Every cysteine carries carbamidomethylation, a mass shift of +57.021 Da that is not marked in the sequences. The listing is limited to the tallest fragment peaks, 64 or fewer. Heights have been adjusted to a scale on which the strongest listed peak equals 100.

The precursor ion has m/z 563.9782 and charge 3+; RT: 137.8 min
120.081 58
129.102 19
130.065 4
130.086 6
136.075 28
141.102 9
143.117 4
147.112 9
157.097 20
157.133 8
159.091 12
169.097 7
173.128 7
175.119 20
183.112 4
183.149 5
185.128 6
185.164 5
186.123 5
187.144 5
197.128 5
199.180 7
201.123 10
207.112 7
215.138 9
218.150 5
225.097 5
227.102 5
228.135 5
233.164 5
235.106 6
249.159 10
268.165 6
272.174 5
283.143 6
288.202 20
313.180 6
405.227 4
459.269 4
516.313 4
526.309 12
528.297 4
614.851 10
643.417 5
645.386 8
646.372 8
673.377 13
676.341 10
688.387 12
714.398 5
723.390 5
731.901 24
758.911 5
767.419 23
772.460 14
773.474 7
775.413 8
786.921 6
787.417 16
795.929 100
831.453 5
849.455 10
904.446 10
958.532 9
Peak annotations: immonium F = 120.08, a_2 = 129.10, b_2 = 157.10, y_1 = 175.12, int SF-CO = 207.11, b_3 = 228.14, int SF = 235.11, y_9²⁺ = 614.85, y_10²⁺ = 688.39, y_11-NH3²⁺ = 723.39, y_11²⁺ = 731.90, y_12-NH3²⁺ = 758.91, y_12²⁺ = 767.42, y_13-H2O²⁺ = 786.92, y_13-NH3²⁺ = 787.42, y_13²⁺ = 795.93, y_6 = 831.45
Possible sequences:
1. VGASFLQRFFKFSR, confident, 99%
Elemental formula: C81H120N22O18
Bonds covered: 7 of 13
Measured neutral mass: 1688.913 Da

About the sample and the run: Material from Mus musculus was analysed. Sample details: genotype: wild type. The peptides come from proteins digested with trypsin. These are HCD spectra acquired on Q Exactive Plus.